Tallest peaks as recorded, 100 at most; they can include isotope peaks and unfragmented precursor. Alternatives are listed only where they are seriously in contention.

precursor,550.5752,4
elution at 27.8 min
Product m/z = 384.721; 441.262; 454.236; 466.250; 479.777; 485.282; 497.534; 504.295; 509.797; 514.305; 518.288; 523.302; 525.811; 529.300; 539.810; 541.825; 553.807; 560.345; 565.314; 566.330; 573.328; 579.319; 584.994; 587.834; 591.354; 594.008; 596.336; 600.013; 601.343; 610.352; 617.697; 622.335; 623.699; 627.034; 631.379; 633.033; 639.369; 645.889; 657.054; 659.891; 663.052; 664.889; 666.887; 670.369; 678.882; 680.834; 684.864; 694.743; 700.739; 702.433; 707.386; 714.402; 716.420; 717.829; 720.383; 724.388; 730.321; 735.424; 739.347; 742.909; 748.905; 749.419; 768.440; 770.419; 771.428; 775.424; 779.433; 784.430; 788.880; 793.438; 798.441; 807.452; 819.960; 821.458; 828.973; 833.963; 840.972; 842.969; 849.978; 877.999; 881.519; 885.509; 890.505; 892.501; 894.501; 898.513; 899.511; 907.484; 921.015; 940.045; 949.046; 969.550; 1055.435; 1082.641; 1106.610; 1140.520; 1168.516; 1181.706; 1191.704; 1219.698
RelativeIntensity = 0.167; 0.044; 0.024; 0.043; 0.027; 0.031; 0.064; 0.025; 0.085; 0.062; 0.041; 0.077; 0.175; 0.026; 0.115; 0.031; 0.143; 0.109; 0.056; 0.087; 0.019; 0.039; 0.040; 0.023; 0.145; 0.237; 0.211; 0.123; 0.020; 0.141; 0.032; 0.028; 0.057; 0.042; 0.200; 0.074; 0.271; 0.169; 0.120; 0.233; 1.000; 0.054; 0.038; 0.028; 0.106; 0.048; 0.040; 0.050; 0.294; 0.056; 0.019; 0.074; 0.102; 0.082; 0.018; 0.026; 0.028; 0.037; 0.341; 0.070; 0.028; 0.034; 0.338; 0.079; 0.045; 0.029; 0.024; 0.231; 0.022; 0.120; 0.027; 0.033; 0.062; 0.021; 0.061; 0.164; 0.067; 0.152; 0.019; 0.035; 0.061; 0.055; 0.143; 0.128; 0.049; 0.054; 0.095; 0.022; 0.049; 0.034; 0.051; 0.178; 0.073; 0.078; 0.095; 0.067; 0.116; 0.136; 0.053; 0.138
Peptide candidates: {"VLAKALRLSGGDHIHAGTVVGK": "99%"}
Calculated mass: 2198.2648 Da
Mass error: +3.1 ppm
Share of listed intensity explained: 46%
Backbone bonds with an ion: 13 of 21
Protein: Ribulose bisphosphate carboxylase large chain (rbcL, O03042)
Location: 313-334
Species: Arabidopsis thaliana
Neutral mass: 2198.272 Da
Peaks accounted for:
m/z 384.72: y8(2+)
m/z 441.26: y9(2+)
m/z 479.78: y19(4+)
m/z 497.53: y20(4+)
m/z 509.80: y10(2+)
m/z 525.81: y21(4+)
m/z 560.35: y6
m/z 566.33: b17(3+)
m/z 591.35: b12(2+)
m/z 600.01: b18(3+)
m/z 631.38: y7
m/z 633.03: b19(3+)
m/z 639.37: y19(3+)
m/z 659.89: b13(2+)
m/z 663.05: y20(3+)
m/z 700.74: y21(3+)
m/z 716.42: b14(2+)
m/z 724.39: y15(2+)
m/z 768.44: y8
m/z 793.44: y16-H2O(2+)
m/z 849.98: y17-H2O(2+)
m/z 881.52: y9
m/z 885.51: y18-H2O(2+)
m/z 890.51: b18-H2O(2+)
m/z 894.50: y18(2+)
m/z 899.51: b18(2+)
m/z 940.05: b19-H2O(2+)
m/z 949.05: b19(2+)
m/z 1181.71: b12

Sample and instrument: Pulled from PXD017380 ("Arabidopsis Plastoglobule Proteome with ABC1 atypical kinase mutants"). The sample was obtained from Arabidopsis thaliana. Recorded for this sample: strain: Col-0; time: 2.5 weeks growth; medium: soil, 16 hour photoperiod. The peptides come from proteins digested with trypsin. Acquisition was done on Q Exactive.